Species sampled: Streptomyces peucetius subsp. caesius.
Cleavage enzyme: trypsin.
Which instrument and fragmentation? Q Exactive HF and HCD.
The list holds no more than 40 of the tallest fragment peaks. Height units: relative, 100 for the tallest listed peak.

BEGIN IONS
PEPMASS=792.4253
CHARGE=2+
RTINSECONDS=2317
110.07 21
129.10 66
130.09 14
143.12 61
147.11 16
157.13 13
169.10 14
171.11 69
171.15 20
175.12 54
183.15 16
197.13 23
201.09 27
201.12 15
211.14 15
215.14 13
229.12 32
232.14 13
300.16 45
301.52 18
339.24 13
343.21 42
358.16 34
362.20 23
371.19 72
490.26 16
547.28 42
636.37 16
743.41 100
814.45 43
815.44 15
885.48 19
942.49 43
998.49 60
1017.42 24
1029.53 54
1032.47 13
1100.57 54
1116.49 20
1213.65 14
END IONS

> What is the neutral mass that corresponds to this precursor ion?
Applying (m/z − 1.00728) × 2 yields 1582.836 Da.

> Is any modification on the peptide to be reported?
No, nothing to report.

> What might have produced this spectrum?
GLEAIASGAAPVGGATGGK
Certainty: 99%

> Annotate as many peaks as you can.
129.10 y1-H2O+, 130.09 y1-NH3+, 143.12 a2+, 147.11 y1+, 169.10 int. AP, 171.11 b2+, 197.13 int. PV, 201.09 int. EA, 300.16 b3+, 362.20 y4+, 371.19 b4+, 490.26 y6+, 547.28 y7+, 743.41 y9+, 814.45 y10+, 885.48 y11+, 942.49 y12+, 1029.53 y13+, 1100.57 y14+, 1213.65 y15+

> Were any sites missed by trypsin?
None were missed.